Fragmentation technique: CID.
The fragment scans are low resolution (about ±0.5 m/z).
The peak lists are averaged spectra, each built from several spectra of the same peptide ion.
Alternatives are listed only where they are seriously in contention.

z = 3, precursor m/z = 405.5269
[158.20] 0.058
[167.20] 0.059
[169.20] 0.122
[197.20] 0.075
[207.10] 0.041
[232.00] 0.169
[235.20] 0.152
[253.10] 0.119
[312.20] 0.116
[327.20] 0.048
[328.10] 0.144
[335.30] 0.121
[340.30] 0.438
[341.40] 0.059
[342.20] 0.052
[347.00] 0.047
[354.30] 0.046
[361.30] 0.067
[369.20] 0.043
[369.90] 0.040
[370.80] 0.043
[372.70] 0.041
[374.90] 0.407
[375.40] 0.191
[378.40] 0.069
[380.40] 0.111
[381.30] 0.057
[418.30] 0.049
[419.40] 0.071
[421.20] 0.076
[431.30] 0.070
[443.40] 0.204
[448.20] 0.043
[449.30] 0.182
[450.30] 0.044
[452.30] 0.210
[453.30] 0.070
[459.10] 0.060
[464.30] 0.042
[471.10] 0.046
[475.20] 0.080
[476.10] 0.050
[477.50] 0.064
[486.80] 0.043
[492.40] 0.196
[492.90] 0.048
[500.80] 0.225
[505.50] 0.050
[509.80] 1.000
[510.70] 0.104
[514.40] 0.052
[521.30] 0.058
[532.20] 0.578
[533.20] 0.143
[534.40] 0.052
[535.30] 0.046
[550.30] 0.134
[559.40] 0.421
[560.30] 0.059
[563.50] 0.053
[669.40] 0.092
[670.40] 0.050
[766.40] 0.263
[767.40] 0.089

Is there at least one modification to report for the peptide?
None to report.

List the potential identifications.
PVDHPHGGGEGR
Probability correct: 99%
Lower-ranked matches: none

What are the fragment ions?
509.80 is y10++, 532.20 is y6, 340.30 is y10+++, 559.40 is y11++, 374.90 is y8-H2O++, 766.40 is y8, 500.80 is y10-H2O++, 452.30 is y9++, 443.40 is y9-H2O++, 492.40 is b10++, 449.30 is b4, 232.00 is y2, 533.20 is y6 isotope, 550.30 is y11-H2O++, 169.20 is a2, 335.30 is y7++, 312.20 is b3, 669.40 is y7, 767.40 is y8 isotope, 475.20 is y5, 197.20 is b2, 361.30 is y3, 670.40 is y7 isotope, 418.30 is y4, 450.30 is b4 isotope, 370.80 is b7++